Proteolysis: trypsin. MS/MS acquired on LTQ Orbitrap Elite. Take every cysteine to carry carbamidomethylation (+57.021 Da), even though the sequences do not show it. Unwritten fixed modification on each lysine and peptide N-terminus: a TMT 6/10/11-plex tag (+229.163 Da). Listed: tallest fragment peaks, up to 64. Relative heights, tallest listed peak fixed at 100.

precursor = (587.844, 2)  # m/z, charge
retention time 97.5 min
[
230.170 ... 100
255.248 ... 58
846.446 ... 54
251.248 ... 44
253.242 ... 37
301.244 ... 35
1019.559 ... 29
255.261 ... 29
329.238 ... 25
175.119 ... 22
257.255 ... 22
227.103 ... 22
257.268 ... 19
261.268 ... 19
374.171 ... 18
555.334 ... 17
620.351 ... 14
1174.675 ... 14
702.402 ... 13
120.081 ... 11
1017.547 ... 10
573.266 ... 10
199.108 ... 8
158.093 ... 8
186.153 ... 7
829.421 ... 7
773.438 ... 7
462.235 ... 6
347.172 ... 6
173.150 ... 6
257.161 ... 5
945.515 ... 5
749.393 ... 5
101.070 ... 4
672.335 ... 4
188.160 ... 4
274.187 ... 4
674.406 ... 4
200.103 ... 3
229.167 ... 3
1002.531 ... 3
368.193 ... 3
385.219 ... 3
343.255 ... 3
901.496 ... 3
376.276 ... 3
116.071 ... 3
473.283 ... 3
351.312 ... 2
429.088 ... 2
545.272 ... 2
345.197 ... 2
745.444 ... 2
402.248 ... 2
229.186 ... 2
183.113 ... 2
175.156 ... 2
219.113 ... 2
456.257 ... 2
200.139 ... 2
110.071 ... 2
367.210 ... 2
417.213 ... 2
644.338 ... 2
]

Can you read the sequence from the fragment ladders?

The precursor sits at m/z 587.844 with charge 2+, so the neutral mass is 1173.673 Da.

y ions read from the C-terminal end; the starting point is water plus a proton (19.018):
y1 175.119: +156.101 = R
y2 274.187: +99.068 = V
y3 402.248: +128.061 = Q
y4 473.283: +71.035 = A
y5 620.351: +147.068 = F
y6 749.393: +129.042 = E
y7 846.446: +97.053 = P
The gap from the last y ion to the whole peptide (MH+) is 328.23, which corresponds to V with the terminal +229.16

Series: b; read from: N-terminus; start: a proton (1.007):
b1 329.238: +328.231 = V with the terminal +229.16
b3 555.334: +226.096 = a gap that fits E + P (order open)
b4 702.402: +147.068 = F
b5 773.438: +71.036 = A
b6 901.496: +128.058 = Q
Subtract the last b ion from the whole peptide (MH+, less water): 255.17 = a gap that fits R + V (order open)

Peptide matched to the spectrum: VPEFAQVR, computed mass 1173.671 Da.

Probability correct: 0.99
Ion assignments: 175.119 = y(1), 274.187 = y(2), 402.248 = y(3), 473.283 = y(4), 620.351 = y(5), 749.393 = y(6), 846.446 = y(7), 329.238 = b(1), 555.334 = b(3), 702.402 = b(4), 773.438 = b(5), 901.496 = b(6), 158.093 = y(1)-NH3, 257.161 = y(2)-NH3, 385.219 = y(3)-NH3, 456.257 = y(4)-NH3, 829.421 = y(7)-NH3, 301.244 = a(1), 674.406 = a(4), 745.444 = a(5), 1174.675 = parent, 347.172 = int. FAQ, 374.171 = int. PEF, 573.266 = int. PEFAQ, 672.335 = int. PEFAQV, 101.070 = imm(Q), 120.081 = imm(F), 230.170 = intact tag